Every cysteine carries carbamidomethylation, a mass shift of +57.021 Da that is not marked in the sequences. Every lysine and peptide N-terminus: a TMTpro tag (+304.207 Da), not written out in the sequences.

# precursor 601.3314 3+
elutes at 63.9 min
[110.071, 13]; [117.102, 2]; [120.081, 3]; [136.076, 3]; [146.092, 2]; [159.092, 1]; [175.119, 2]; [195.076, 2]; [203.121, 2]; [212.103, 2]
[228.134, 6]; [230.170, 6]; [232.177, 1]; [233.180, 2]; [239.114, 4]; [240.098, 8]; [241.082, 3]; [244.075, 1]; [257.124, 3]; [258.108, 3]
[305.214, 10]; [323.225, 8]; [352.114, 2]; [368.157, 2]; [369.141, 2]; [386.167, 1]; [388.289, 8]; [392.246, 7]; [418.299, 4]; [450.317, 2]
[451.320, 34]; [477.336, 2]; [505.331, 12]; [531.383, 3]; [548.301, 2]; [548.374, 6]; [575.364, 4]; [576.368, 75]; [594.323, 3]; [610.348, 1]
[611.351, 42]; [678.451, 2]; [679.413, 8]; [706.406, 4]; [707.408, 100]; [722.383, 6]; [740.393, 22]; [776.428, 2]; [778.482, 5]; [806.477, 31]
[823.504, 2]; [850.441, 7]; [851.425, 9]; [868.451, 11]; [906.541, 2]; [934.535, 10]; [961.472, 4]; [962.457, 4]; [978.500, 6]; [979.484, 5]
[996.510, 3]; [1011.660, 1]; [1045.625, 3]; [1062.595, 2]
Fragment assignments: {"y(1)": 451.320, "y(2)": 611.351, "y(3)": 740.393, "y(4)": 868.451, "y(5)": 996.510, "b(1)": 392.246, "b(2)": 505.331, "b(3)": 576.368, "b(4)": 707.408, "b(5)": 806.477, "b(6)": 934.535, "b(7)": 1062.595, "y(2)-NH3": 594.323, "y(3)-H2O": 722.383, "y(4)-H2O": 850.441, "y(4)-NH3": 851.425, "y(5)-H2O": 978.500, "y(5)-NH3": 979.484, "a(2)": 477.336, "a(3)": 548.374, "a(4)": 679.413, "a(5)": 778.482, "a(6)": 906.541, "internal VQ": 228.134, "internal QE-H2O": 240.098, "internal QQ": 257.124, "internal QE": 258.108, "internal QQE-H2O": 368.157, "internal QQE": 386.167, "tag ion": 305.214}
Assignment: SLAMVQQECK (high)
Mods: only the fixed ones
Formula: C64[13C]14H134N16[15N]4O23S2
Calculated mass: 1800.9723 Da
Error: +0.0 ppm
Explained intensity: 81%
Bond coverage: 9 of 9
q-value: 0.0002
Observed mass: 1800.972 Da

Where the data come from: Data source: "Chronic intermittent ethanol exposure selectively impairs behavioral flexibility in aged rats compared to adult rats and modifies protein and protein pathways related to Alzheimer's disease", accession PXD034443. The sample is from Rattus norvegicus. Recorded for this sample: material: hippocampus; time: young adult (8 weeks old at start); tmt mix: ethanol gavage and water gavage rats; fraction: 7. Cleaved with trypsin. Spectrometer: Q Exactive HF.